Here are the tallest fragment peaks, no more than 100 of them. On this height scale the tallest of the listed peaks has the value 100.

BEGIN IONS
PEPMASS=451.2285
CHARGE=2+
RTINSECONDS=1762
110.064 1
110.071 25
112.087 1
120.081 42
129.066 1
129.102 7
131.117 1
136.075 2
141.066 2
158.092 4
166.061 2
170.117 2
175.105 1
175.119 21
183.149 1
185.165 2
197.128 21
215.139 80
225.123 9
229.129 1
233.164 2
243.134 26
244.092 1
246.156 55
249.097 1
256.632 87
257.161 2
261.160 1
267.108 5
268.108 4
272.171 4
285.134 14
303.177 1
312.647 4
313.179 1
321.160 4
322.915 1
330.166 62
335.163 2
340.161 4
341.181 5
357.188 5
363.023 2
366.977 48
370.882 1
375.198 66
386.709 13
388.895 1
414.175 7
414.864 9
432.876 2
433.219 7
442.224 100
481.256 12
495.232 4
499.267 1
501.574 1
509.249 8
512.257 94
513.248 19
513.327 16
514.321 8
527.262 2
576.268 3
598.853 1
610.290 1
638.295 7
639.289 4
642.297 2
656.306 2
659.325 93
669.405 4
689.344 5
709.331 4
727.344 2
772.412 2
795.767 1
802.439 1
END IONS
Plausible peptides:
1. ELFHEAR (very strong)
Modified residues: none; Calculated monoisotopic mass: 900.4454 Da; Cleavages seen: 6 of 6; Measured neutral mass: 900.442 Da
Fragment ions: 110.071 imm H, 112.087 imm R-NH3, 120.081 imm F, 158.092 y1-NH3, 175.119 y1, 215.139 a2, 225.123 b2-H2O, 229.129 y2-NH3, 233.164 internal LF-CO, 243.134 b2, 246.156 y2, 249.097 internal HE-H2O, 256.632 y4 2+, 261.160 internal LF, 267.108 internal HE, 285.134 internal FH, 321.160 y5-H2O 2+, 330.166 y5 2+, 357.188 y3-H2O, 375.198 y3, 386.709 y6 2+, 414.175 internal FHE, 442.224 p-H2O 2+, 495.232 y4-NH3, 499.267 a4, 509.249 b4-H2O, 512.257 y4, 527.262 b4, 638.295 b5-H2O, 642.297 y5-NH3, 656.306 b5, 659.325 y5, 709.331 b6-H2O, 727.344 b6, 772.412 y6

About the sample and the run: Material from Homo sapiens was analysed. Enzymatic digestion was performed using trypsin. Fragmentation was done with HCD.